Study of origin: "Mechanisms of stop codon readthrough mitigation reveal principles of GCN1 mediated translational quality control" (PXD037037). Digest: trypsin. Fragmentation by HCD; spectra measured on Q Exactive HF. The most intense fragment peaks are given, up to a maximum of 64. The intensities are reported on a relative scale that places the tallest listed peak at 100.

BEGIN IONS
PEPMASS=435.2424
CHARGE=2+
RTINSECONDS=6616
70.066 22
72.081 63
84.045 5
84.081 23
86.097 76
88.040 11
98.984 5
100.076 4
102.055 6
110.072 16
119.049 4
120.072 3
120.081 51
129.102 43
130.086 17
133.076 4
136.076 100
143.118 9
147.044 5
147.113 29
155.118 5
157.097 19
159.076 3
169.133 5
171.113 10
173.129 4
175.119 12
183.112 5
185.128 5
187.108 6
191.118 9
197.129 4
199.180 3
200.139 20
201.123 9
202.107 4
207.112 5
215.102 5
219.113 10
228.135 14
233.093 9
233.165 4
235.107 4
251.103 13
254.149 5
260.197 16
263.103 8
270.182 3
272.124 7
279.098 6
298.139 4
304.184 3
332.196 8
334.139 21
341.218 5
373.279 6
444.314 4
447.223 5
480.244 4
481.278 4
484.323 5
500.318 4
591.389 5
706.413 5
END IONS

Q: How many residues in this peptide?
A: Residue count: 7.

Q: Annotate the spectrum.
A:
| m/z | ion |
|---|---|
| 136.076 | immonium Y |
| 86.097 | immonium L/I |
| 120.081 | immonium F |
| 129.102 | y1-H2O |
| 147.113 | y1 |
| 84.081 | immonium K-NH3 |
| 334.139 | int. DFA |
| 130.086 | y1-NH3 |
| 260.197 | y2 |
| 251.103 | a2 |
| 88.040 | immonium D |
| 219.113 | int. FA |
| 191.118 | int. FA-CO |
| 263.103 | int. DF |
| 332.196 | int. FAL |
| 279.098 | b2 |
| 373.279 | y3 |
| 447.223 | int. DFAL |
| 591.389 | y5 |
| 185.128 | int. AL |
| 706.413 | y6 |
| 235.107 | int. DF-CO |
| 444.314 | y4 |

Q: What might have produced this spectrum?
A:
* YDFALLK (secure, 99%)

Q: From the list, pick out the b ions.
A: b2.

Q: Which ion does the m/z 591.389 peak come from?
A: What appears at m/z 591.389 is y5, namely the last 5 residues (FALLK), charge 1+.

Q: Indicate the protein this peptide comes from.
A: Kinesin motor domain-containing protein (klp-18, G5EBX0, Caenorhabditis elegans), residues 402 to 408 (other genes whose proteins hold it: 1).